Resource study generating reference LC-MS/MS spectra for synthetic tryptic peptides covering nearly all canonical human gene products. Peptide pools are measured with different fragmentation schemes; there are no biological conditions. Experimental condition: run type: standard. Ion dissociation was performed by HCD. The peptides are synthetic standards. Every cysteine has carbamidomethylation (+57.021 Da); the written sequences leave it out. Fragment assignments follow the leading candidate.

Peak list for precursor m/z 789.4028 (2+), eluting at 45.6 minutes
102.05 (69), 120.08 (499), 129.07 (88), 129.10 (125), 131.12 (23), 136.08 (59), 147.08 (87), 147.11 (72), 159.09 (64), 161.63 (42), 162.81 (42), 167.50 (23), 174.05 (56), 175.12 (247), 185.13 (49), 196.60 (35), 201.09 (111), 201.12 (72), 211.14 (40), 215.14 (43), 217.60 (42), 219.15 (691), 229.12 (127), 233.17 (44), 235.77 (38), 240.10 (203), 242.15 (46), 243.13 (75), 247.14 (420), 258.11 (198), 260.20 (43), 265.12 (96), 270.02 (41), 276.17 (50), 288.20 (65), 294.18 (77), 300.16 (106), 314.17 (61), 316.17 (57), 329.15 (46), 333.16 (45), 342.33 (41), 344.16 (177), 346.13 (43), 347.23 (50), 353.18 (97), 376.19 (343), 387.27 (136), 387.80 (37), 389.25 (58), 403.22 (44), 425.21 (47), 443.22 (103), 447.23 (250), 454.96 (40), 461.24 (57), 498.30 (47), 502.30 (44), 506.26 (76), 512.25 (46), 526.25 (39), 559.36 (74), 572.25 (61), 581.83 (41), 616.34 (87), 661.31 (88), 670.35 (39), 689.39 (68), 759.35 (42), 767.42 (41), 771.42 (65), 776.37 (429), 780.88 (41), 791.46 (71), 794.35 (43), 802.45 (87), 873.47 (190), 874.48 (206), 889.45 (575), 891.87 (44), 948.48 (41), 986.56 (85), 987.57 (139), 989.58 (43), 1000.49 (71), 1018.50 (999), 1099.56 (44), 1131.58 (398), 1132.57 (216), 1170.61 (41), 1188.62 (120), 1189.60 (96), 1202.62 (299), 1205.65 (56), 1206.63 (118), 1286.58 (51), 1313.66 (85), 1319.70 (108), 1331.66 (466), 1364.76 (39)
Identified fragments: 102.05 = E immonium; 120.08 = F immonium; 175.12 = y_1; 185.13 = internal-AI; 201.09 = internal-EA; 201.12 = internal-VE-CO; 215.14 = internal-IE-CO; 219.15 = a_2; 229.12 = internal-VE; 243.13 = internal-IE; 247.14 = b_2; 288.20 = y_2; 300.16 = internal-VEA; 314.17 = internal-EAI; 329.15 = internal-NDV; 376.19 = b_3; 387.27 = y_3; 447.23 = b_4; 502.30 = y_4; 616.34 = y_5; 759.35 = y_6-NH3; 776.37 = y_6; 780.88 = prec-NH3^2; 889.45 = y_7; 1000.49 = y_8-H2O; 1018.50 = y_8; 1131.58 = y_9; 1202.62 = y_10; 1313.66 = y_11-H2O; 1331.66 = y_11
Proposed sequence: FVEAIEICNDVLR, near certain, 99%
Modified residues: only the fixed ones | Elemental formula: C69H112N18O22S | Calculated mass: 1576.7919 Da | Precursor mass error: -0.6 ppm | Matched intensity: 58% | Bond coverage: 11 of 12 | Precursor neutral mass: 1576.791 Da | Stretches of unproven order: F1-V2